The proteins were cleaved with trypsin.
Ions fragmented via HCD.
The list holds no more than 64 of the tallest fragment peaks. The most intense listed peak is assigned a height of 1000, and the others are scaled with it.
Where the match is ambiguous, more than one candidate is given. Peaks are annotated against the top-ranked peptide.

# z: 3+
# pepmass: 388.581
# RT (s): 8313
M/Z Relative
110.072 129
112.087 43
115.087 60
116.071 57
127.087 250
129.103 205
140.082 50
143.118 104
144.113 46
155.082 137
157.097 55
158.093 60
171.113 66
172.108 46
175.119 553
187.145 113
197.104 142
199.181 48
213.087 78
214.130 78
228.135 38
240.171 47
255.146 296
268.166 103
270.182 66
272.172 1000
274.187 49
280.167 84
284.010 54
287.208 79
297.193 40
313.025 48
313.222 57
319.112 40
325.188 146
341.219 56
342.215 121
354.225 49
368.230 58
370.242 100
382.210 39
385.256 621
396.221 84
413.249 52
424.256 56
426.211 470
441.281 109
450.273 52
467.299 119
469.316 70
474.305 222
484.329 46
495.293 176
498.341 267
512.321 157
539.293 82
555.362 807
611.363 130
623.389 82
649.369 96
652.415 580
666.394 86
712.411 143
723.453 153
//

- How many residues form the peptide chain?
  Residue count: 11.

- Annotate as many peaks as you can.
  m/z 175.119: y_1 +R
m/z 272.172: y_2 +P
m/z 385.256: y_3 +I
m/z 498.341: y_4 +I
m/z 555.362: y_5 +G
m/z 652.415: y_6 +P
m/z 723.453: y_7 +A
m/z 441.281: b_4
m/z 512.321: b_5 +A
m/z 666.394: b_7 +PG
m/z 158.093: y_1-NH3
m/z 255.146: y_2-NH3
m/z 368.230: y_3-NH3
m/z 474.305: y_9-NH3²⁺
m/z 424.256: b_4-NH3
m/z 495.293: b_5-NH3
m/z 649.369: b_7-NH3
m/z 325.188: b_7-NH3²⁺
m/z 115.087: a_1
m/z 172.108: a_2
m/z 484.329: a_5
m/z 127.087: int. PG-CO
m/z 143.118: int. GL-CO
m/z 155.082: int. PG
m/z 171.113: int. GL
m/z 268.166: int. PGI
m/z 297.193: int. KAP
m/z 313.222: int. LKA
m/z 112.087: R-NH3 immonium

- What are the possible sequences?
  [Carbamyl]-VGLKAPGIIPR
Confidence: 0.99

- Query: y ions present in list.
  y1, y2, y3, y4, y5, y6 and y7.

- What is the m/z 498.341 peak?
  The signal at m/z 498.341 is annotated y_4: the last 4 residues (IIPR), charge 1+.

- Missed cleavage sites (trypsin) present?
  1; cleavage was missed after K4.

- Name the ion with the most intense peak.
  m/z 272.172 is due to y_2, that is, the last 2 residues (PR), charge 1+.